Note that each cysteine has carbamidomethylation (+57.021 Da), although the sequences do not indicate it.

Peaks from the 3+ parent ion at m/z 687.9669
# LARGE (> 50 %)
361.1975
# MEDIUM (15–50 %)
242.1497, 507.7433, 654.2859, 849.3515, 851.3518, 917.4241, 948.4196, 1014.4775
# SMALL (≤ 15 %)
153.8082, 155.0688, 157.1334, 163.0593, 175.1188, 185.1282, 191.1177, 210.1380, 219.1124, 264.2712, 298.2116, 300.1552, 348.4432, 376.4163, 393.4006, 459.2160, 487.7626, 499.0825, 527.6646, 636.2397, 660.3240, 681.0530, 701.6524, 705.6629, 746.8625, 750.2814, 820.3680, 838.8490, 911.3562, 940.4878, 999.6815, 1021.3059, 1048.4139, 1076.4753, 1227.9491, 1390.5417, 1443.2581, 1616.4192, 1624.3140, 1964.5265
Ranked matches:
- KEQYSCDHPPASWDWR (prob. 90%)
Formula: C91H124N26O28S
Precursor mass error: -0.5 ppm
Bond coverage: 7 of 15
Residues whose order the peaks leave open: K1-Q3, Y4-D7, A11-D14
Peaks accounted for: 175.1188: y_1, 361.1975: y_2, 820.3680: y_6, 917.4241: y_7, 459.2160: y_7^2+, 1014.4775: y_8, 507.7433: y_8^2+, 838.8490: y_13^2+, 911.3562: b_7, 1048.4139: b_8, 851.3518: b_14^2+, 654.2859: PPASWD internal

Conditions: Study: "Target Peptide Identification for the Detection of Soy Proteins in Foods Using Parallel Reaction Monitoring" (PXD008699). This sample is of Glycine max origin. Sample conditions: material: seed (soy ingredient); extract: Tris-HCl urea DTT PVPP buffer, tryptic digest. Digestion was done with trypsin. Acquisition: HCD on Q Exactive.